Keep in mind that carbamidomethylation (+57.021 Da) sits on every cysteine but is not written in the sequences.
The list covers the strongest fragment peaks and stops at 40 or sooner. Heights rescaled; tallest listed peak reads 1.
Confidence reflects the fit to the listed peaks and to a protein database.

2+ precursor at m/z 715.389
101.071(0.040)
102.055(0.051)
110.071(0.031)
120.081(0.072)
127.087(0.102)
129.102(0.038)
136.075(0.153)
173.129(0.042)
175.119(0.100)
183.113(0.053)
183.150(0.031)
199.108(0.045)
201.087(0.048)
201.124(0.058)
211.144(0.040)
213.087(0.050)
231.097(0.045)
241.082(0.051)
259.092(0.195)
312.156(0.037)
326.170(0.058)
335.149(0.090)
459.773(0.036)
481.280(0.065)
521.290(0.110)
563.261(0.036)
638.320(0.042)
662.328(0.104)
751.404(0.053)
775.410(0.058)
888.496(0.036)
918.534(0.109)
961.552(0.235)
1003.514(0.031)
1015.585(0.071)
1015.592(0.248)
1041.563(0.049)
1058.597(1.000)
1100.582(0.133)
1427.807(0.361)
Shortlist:
  EELPPLLEK(+43.01)YR 85%
Monoisotopic mass: 1428.7613 Da | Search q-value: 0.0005 | Measured neutral mass: 1428.763 Da | Order not shown by the fragments: P5-L6, E8-Y10
Fragment assignments: 175.12 is y1; 638.32 is y4; 751.40 is y5; 961.55 is y7; 481.28 is y7++; 1058.60 is y8; 259.09 is b2; 1041.56 is y8-NH3; 521.29 is y8-NH3++; 241.08 is b2-H2O; 102.06 is a1; 231.10 is a2; 183.15 is int. LP-CO; 211.14 is int. LP; 136.08 is imm Y

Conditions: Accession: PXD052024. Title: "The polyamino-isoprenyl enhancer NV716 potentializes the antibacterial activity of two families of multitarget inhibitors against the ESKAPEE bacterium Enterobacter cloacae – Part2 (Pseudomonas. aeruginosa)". The biological material was derived from Pseudomonas aeruginosa BWHPSA046. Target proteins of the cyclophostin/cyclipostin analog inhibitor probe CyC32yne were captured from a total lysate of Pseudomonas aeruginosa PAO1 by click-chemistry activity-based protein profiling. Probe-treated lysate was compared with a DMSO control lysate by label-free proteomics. Experimental condition: strain: PAO1; material: total cell lysate; extract: streptavidin enrichment of desthiobiotin-clicked proteins. Proteins were digested with trypsin. The mass spectrometer used for acquisition was Q Exactive Plus. Fragments with a clear isotope pattern were recalculated as singly charged ions.